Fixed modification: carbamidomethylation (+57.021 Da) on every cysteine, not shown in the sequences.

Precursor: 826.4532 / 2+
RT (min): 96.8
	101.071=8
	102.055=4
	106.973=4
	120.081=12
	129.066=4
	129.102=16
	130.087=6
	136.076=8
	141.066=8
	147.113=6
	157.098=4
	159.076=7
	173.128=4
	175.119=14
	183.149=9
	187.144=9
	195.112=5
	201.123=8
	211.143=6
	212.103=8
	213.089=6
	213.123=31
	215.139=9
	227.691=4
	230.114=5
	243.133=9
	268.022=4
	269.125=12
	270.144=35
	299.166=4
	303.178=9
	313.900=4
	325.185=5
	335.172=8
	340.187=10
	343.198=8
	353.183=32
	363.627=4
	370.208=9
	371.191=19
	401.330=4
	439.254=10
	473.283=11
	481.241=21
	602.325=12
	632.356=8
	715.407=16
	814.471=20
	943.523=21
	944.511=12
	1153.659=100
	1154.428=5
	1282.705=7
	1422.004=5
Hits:
1. [+27.9949]-LAGTQPLEVLEAVQR - 90%
Modified residues: formylation on the N-terminus | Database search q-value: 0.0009 | Protein match: Ubiquitin-like modifier-activating enzyme 1 (UBA1, P22314) | Residues: 679-693 | Taxon: Homo sapiens | Neutral mass: 1650.892 Da
Interpreted peaks:
m/z 101.071: Q immonium
m/z 102.055: E immonium
m/z 129.066: internal AG
m/z 141.066: internal GT-H2O
m/z 159.076: internal GT
m/z 175.119: y1
m/z 183.149: internal PL-CO
m/z 195.112: b2-H2O
m/z 211.143: internal PL
m/z 212.103: internal TQ-H2O
m/z 213.123: b2
m/z 215.139: internal LE-CO
m/z 230.114: internal TQ
m/z 243.133: internal LE
m/z 270.144: b3
m/z 303.178: y2
m/z 340.187: internal PLE
m/z 343.198: a4
m/z 353.183: b4-H2O
m/z 371.191: b4
m/z 439.254: internal PLEV
m/z 473.283: y4
m/z 481.241: b5-H2O
m/z 602.325: y5
m/z 632.356: y11-H2O++
m/z 715.407: y6
m/z 814.471: y7
m/z 943.523: y8
m/z 1153.659: y10

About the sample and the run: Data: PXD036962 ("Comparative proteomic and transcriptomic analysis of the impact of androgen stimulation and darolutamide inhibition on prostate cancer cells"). In terms of species, the sample is from Homo sapiens. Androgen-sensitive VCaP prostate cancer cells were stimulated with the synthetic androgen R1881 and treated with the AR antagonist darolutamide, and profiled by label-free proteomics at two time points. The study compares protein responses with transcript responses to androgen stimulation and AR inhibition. Conditions of this sample: strain: VCaP; material: prostate cancer cell line. Proteins were proteolysed with trypsin. Measured on Q Exactive Plus (HCD).